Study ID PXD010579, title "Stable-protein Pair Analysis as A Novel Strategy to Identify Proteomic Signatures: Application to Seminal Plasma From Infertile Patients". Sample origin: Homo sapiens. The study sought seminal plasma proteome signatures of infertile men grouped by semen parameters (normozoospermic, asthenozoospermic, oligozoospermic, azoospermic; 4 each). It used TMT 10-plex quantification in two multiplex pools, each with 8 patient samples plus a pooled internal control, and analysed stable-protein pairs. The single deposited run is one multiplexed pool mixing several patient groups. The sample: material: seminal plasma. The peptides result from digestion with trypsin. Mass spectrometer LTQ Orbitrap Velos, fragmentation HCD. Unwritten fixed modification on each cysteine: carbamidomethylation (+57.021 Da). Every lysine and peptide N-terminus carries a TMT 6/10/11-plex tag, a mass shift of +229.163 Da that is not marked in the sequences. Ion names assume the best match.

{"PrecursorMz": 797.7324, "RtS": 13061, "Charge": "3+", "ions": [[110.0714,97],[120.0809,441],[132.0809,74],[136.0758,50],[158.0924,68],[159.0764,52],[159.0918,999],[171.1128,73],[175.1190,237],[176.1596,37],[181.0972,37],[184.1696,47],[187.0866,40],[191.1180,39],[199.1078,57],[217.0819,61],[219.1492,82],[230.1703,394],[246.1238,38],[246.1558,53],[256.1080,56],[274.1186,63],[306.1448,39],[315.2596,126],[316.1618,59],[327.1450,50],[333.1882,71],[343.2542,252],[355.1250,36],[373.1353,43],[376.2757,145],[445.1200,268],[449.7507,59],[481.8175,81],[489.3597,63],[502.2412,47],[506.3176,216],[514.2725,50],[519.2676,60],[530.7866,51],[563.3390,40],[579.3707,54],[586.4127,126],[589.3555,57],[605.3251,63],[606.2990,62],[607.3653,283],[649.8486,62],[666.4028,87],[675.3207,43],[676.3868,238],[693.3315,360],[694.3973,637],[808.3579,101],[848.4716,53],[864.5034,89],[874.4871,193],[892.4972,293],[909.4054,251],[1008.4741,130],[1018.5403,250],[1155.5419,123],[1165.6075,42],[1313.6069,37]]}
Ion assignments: 120.0809 [immonium F], 136.0758 [immonium Y], 158.0924 [y(1)-NH3], 159.0764 [internal SA], 159.0918 [immonium W], 171.1128 [internal PT-CO], 175.1190 [y(1)], 181.0972 [internal PT-H2O], 199.1078 [internal PT], 217.0819 [internal TD], 230.1703 [intact tag], 246.1238 [internal WS-CO], 246.1558 [y(2)], 256.1080 [internal WS-H2O], 274.1186 [internal WS], 306.1448 [internal SAF], 315.2596 [a(1)], 316.1618 [y(3)-NH3], 333.1882 [y(3)], 343.2542 [b(1)], 502.2412 [y(4)-NH3], 506.3176 [b(2)], 519.2676 [y(4)], 579.3707 [a(3)], 589.3555 [b(3)-H2O], 606.2990 [y(5)], 607.3653 [b(3)], 666.4028 [a(4)], 675.3207 [y(6)-H2O], 676.3868 [b(4)-H2O], 693.3315 [y(6)], 694.3973 [b(4)], 808.3579 [y(7)], 864.5034 [a(6)], 874.4871 [b(6)-H2O], 892.4972 [b(6)], 909.4054 [y(8)], 1008.4741 [y(9)], 1155.5419 [y(10)], 1165.6075 [b(8)], 1313.6069 [y(12)]
Interpretation: IYTSPTWSAFVTDSSWSAR (confidence 99%)
PTMs: only the fixed ones
Chemical formula: C107[13C]4H160N25[15N]O33
Calculated mass: 2390.1746 Da
Precursor mass error: +0.3 ppm
Bond coverage: 17 of 18
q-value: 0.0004
Protein: Galectin-3-binding protein (LGALS3BP, Q08380)
Residues: 408-426